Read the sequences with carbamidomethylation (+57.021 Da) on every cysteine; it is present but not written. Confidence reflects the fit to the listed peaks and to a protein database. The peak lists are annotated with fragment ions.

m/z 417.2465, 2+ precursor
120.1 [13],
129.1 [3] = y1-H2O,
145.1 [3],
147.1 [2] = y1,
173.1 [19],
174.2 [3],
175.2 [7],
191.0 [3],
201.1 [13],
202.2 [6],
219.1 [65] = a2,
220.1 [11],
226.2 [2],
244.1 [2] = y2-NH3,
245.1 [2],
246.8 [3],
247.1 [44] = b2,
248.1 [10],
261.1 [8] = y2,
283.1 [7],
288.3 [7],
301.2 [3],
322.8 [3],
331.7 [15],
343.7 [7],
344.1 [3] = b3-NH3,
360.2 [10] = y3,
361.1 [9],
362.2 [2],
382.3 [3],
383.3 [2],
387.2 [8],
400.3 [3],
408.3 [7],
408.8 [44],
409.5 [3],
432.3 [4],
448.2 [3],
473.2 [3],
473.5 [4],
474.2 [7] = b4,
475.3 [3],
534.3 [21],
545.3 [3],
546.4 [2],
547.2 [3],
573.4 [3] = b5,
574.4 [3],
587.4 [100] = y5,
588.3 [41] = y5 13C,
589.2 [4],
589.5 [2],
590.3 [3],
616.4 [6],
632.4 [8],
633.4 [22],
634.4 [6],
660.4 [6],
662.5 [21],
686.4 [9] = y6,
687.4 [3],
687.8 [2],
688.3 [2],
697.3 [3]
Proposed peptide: FVNLVNK
Estimated confidence: firm
Molecular formula: C39H64N10O10; Calculated monoisotopic mass: 832.4807 Da; Mass error: -2.7 ppm; Cleavages seen: 5 of 6; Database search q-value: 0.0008; Source protein: Thioredoxin domain-containing protein (AB1Y20_000819, A0AB34K6I6); Residues: 307-313; Neutral mass: 832.478 Da; Order not fixed by the main ion series: N3-L4

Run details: Sample source (organism): Prymnesium parvum. Sample conditions: strain: 12B1; material: lyophilized cell pellet; extract: tryptic peptides (urea/SDS lysate). Proteolytic enzyme: trypsin. Acquisition: CID on Orbitrap Fusion. Fragments were measured at unit resolution, so match them within 0.5 m/z.